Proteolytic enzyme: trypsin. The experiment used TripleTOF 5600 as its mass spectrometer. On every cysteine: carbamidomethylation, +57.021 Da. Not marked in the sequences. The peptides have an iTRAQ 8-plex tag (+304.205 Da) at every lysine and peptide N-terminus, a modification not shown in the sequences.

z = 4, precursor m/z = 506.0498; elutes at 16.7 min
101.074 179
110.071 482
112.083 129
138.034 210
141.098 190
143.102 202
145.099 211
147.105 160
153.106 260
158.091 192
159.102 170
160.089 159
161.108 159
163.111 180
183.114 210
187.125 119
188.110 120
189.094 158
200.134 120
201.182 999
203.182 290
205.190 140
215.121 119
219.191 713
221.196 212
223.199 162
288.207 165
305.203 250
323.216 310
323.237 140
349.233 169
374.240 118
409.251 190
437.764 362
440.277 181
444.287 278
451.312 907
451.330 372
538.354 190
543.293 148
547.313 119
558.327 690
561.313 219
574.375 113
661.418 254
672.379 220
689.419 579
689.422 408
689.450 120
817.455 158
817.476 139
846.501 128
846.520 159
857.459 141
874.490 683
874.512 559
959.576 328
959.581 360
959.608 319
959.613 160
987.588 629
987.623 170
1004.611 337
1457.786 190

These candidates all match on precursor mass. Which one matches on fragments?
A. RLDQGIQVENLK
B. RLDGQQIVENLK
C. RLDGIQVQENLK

Answer A: RLDQGIQVENLK. Matched b and y ions: 10 for A, 7 for B and 5 for C.

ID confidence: confident, 99%
Ions assigned:
m/z 409.251: b4++
m/z 437.764: b5++
m/z 451.312: y1
m/z 558.327: b7++
m/z 661.418: a3
m/z 672.379: b9++
m/z 689.422: b3
m/z 817.476: b4
m/z 874.512: b5
m/z 987.588: b6
m/z 1457.786: b10